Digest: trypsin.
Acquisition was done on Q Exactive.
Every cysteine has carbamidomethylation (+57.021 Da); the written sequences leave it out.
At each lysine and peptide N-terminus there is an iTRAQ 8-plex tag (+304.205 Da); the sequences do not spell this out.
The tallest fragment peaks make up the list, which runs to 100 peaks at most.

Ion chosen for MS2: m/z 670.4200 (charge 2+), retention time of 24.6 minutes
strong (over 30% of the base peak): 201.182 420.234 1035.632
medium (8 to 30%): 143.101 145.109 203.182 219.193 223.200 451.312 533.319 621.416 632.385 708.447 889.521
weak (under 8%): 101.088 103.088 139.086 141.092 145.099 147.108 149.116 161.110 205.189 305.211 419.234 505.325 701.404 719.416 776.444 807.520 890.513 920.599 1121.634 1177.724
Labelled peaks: tag ion at 305.21 | b1 at 420.23 | y1 at 451.31 | a2 at 505.33 | b2 at 533.32 | y3 at 621.42 | b3 at 632.39 | b4-H2O at 701.40 | y4 at 708.45 | b4 at 719.42 | b5 at 776.44 | y5 at 807.52 | b6 at 889.52 | y6 at 920.60
Match: DIVSGLK
Confidence: 50%
Close rivals: DLVSGLK [50%]
Measured neutral mass: 1338.825 Da